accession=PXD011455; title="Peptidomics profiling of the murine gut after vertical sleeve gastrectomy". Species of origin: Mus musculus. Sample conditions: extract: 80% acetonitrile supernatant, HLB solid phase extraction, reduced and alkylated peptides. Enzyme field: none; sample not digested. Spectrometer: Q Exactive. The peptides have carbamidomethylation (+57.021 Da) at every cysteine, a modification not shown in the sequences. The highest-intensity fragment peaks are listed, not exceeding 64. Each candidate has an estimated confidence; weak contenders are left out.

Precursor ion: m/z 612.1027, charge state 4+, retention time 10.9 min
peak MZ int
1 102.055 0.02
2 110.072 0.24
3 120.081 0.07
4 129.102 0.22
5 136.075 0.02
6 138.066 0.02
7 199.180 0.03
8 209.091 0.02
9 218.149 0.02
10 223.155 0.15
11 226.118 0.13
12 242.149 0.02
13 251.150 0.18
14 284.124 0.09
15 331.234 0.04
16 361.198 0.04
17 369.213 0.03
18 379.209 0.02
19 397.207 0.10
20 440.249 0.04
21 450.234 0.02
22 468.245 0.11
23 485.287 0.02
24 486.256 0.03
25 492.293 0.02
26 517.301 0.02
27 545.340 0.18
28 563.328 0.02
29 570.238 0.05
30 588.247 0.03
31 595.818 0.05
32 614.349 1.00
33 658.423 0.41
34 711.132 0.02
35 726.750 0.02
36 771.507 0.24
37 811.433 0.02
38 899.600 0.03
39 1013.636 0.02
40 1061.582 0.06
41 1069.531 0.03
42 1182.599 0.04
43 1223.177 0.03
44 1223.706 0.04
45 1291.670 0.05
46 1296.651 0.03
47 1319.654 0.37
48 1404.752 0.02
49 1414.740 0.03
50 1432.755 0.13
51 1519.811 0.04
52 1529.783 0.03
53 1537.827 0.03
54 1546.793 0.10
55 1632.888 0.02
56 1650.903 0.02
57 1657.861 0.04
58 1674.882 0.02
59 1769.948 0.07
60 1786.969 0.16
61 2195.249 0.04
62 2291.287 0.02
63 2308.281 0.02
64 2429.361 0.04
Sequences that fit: {"HLQLAIRNDEELNKLLGRVTI": "confident"}
Mods: none
Chemical formula: C107H185N33O32
Theoretical neutral mass: 2444.3863 Da
Mass error: -1.9 ppm
Share of listed intensity explained: 49%
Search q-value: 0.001
Peak assignments:
102.055: imm(E)
110.072: imm(H)
223.155: a_2
242.149: LQ internal
251.150: b_2
361.198: b_3-H2O
379.209: b_3
492.293: b_4
545.340: y_5
563.328: b_5
595.818: b_10^2
658.423: y_6
771.507: y_7
899.600: y_8
1013.636: y_9
1061.582: b_9
1291.670: a_11
1319.654: b_11
1404.752: a_12
1414.740: b_12-H2O
1432.755: b_12
1546.793: b_13
1657.861: b_14-NH3
1674.882: b_14
1769.948: b_15-H2O
2195.249: y_19
2291.287: y_20-NH3